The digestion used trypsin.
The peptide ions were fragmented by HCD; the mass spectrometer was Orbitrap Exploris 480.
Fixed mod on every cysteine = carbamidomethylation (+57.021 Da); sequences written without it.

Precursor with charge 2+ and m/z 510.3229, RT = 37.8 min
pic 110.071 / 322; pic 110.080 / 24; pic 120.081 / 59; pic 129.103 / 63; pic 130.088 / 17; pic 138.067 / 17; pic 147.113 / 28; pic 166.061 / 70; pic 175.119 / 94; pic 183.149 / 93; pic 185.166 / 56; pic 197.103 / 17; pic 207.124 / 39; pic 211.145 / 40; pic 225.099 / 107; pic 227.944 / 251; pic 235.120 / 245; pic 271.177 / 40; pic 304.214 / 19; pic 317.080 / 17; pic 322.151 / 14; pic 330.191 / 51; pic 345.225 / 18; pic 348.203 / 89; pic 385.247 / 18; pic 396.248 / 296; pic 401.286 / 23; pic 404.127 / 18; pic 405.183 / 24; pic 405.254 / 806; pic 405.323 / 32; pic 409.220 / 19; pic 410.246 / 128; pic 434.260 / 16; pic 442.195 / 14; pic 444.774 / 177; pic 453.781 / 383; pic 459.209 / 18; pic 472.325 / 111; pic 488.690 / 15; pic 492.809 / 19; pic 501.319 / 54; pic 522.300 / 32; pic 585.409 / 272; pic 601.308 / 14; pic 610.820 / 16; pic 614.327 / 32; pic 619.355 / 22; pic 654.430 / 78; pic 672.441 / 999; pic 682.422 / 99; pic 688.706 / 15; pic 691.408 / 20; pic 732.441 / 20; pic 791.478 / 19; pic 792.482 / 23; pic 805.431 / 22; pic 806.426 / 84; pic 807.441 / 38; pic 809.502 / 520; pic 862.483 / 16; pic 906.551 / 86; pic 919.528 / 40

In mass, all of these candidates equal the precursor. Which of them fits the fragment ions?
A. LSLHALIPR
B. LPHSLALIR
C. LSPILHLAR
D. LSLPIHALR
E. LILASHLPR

The answer is B, LPHSLALIR.

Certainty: 0.99
Matched peaks:
110.071	imm. H
175.119	y(1)
183.149	a(2)
197.103	internal HS-CO
207.124	internal PH-CO
211.145	b(2)
225.099	internal HS
235.120	internal PH
271.177	y(2)-NH3
322.151	internal PHS
330.191	b(3)-H2O
348.203	b(3)
385.247	internal SLAL
396.248	y(7)-H2O^2+
401.286	y(3)
405.254	y(7)^2+
409.220	internal HSLA
444.774	y(8)-H2O^2+
453.781	y(8)^2+
472.325	y(4)
501.319	p-H2O^2+
585.409	y(5)
619.355	b(6)
654.430	y(6)-H2O
672.441	y(6)
732.441	b(7)
792.482	y(7)-NH3
809.502	y(7)
906.551	y(8)